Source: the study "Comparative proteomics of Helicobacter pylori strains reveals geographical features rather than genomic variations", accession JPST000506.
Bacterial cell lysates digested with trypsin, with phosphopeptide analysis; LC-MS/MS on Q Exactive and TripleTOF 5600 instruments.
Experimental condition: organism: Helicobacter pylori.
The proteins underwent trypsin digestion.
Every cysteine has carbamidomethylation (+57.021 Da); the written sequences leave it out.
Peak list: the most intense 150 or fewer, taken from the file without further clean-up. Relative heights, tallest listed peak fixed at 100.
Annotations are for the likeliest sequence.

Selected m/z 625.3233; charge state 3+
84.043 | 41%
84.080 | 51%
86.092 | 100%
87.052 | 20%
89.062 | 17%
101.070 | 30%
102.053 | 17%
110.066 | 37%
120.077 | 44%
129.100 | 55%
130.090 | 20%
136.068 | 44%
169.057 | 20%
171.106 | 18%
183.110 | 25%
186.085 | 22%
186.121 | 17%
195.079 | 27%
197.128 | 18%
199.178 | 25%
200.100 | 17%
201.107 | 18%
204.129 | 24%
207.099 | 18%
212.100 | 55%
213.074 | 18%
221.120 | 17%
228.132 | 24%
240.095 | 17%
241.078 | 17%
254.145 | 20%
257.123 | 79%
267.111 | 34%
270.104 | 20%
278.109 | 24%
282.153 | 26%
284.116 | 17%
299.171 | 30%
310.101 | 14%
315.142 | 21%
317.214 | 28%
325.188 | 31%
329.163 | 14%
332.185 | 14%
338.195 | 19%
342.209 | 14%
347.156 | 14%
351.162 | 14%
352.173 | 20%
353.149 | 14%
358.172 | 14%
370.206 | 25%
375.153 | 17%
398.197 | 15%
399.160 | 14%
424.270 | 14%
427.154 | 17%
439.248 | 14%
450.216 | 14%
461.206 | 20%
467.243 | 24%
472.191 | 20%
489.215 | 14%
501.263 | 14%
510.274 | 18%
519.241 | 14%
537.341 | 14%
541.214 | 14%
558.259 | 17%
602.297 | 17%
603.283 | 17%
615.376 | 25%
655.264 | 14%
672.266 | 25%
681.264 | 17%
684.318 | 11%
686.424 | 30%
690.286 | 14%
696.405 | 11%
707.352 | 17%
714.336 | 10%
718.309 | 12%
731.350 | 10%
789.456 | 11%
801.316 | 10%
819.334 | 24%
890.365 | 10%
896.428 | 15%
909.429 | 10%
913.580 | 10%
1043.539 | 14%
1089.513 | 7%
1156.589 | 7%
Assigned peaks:
204.129 y2 +GK
317.214 y3 +L
615.376 y6 +GQI
686.424 y7 +A
913.580 y9 +QV
212.100 b2 +NP
489.215 b4 +NY
690.286 b6 +NS
819.334 b7 +E
890.365 b8 +A
129.100 y1-H2O
130.090 y1-NH3
186.121 y2-H2O
195.079 b2-NH3
472.191 b4-NH3
672.266 b6-H2O
801.316 b7-H2O
87.052 a1
84.043 imm(E-H2O)
84.080 imm(K-NH3)
101.070 imm(Q)
102.053 imm(E)
Assignment: NPNYNSEAAQVAGQILGK (0.99)
Modified residues: none
Chemical formula: C80H128N24O28
Intensity explained: 28%
Bond coverage: 10 of 17
Observed mass: 1872.948 Da
Order not shown by the fragments: N1-P2, N3-Y4, N5-S6, Q10-V11, G13-I15, G17-K18